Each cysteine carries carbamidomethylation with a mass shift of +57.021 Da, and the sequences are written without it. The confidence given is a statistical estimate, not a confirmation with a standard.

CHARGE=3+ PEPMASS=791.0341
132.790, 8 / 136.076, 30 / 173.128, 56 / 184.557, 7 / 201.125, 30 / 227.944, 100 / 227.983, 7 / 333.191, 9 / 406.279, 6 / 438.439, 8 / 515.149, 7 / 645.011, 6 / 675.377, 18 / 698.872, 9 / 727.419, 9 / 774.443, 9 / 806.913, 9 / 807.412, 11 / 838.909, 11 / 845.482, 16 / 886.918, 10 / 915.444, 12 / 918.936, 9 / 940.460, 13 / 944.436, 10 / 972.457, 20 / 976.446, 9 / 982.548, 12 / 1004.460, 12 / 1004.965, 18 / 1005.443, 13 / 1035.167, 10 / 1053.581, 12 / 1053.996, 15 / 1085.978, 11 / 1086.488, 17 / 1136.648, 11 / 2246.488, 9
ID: TVYGGGCSEM(+15.99)LM(+15.99)AHAVTQLASR
Probability: 90%
Molecular formula: C97H159N29O34S3
Bonds covered: 10 of 21
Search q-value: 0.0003
Neutral mass: 2370.080 Da
Stretches of unproven order: T1-V2, S8-M12, T17-L19, A20-R22
Fragment assignments:
ion	m/z
immonium Y	136.08
a2	173.13
b2	201.13
y3	333.19
y6	675.38
y7	774.44
y15-CH4SO^2	806.91
y15-CH4SO^2 isotope	807.41
y15^2	838.91
y8	845.48
y16^2	918.94
y19-CH4SO^2	972.46
y9	982.55
y19^2	1004.46
y19^2 isotope	1004.97
y10	1053.58
y20-CH4SO^2	1054.00
y20^2	1085.98
y20^2 isotope	1086.49

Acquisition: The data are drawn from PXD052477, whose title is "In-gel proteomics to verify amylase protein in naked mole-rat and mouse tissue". The study covers Mus musculus and Heterocephalus glaber. Conditions of this sample: extract: in-gel tryptic digest. The peptides come from proteins digested with trypsin. The measurements used Orbitrap Exploris 480 as the mass spectrometer and HCD for fragmentation.